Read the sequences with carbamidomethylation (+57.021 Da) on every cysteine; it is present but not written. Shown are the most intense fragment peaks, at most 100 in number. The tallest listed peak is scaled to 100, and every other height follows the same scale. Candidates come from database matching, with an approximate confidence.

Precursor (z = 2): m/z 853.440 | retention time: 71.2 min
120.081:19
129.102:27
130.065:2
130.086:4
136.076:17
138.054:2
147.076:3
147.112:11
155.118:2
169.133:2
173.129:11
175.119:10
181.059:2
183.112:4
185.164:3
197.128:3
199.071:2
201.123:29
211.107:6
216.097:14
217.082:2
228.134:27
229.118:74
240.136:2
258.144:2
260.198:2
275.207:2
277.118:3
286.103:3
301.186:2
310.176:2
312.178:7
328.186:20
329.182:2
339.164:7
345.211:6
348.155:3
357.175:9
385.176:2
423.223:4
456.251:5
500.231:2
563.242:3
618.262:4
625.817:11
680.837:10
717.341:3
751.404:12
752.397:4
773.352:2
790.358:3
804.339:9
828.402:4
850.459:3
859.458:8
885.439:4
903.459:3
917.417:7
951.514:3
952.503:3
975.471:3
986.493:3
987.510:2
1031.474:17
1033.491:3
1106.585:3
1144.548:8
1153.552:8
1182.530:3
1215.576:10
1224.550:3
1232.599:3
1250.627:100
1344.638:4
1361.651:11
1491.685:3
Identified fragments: 147.112 y1, 423.223 y3, 751.404 y6, 850.459 y7, 951.514 y8, 1250.627 y11, 625.817 y11++, 229.118 b2, 328.186 b3, 129.102 y1-H2O, 130.086 y1-NH3, 258.144 y2-H2O, 1361.651 y12-NH3, 680.837 y12-H2O++, 211.107 b2-H2O, 310.176 b3-H2O, 201.123 a2, 199.071 internal DT-H2O, 216.097 internal SQ, 217.082 internal DT, 228.134 internal VQ, 277.118 internal FE, 329.182 internal SQL, 339.164 internal EVQ-H2O, 357.175 internal EVQ, 500.231 internal PSDTV, 120.081 imm F
Call: VEVQPSDTVSQLFEK (almost certain, 99%)
Elemental formula: C75H120N18O27
Share of listed intensity explained: 65%
Cleavages seen: 8 of 14
Observed mass: 1704.865 Da
Stretches of unproven order: V1-E2, P5-D7, S10-L12, F13-E14

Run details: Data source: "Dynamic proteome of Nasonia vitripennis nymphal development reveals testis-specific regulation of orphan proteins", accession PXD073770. The sample derives from Nasonia vitripennis. Protease: trypsin. The peptides were measured on Q Exactive HF.